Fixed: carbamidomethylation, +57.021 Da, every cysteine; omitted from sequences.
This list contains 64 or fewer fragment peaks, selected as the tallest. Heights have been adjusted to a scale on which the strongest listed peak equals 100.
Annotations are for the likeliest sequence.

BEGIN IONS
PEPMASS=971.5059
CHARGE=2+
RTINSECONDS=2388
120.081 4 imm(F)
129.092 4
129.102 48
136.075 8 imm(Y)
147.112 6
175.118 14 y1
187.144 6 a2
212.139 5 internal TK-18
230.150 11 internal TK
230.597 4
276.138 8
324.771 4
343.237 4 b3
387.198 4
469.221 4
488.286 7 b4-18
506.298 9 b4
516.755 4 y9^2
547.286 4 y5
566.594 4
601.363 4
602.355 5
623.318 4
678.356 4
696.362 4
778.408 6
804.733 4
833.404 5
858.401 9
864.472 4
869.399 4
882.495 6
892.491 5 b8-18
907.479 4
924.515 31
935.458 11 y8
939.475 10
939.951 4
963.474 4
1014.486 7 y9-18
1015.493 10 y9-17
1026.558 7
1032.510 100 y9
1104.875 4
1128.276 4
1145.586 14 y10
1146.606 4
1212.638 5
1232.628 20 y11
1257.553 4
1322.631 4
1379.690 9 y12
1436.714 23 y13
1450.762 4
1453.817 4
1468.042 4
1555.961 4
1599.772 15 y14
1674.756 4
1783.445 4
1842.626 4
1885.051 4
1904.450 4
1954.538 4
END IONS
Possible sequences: {"LTKYGFSLPPQYSGLDR": 0.99}
Elemental formula: C90H136N22O26
Precursor mass error: -1.2 ppm
Precursor neutral mass: 1940.997 Da

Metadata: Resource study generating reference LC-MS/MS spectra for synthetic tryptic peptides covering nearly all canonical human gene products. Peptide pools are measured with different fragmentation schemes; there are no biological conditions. Conditions of this sample: run type: standard. MS2 fragmentation method: HCD. The peptides are synthetic standards.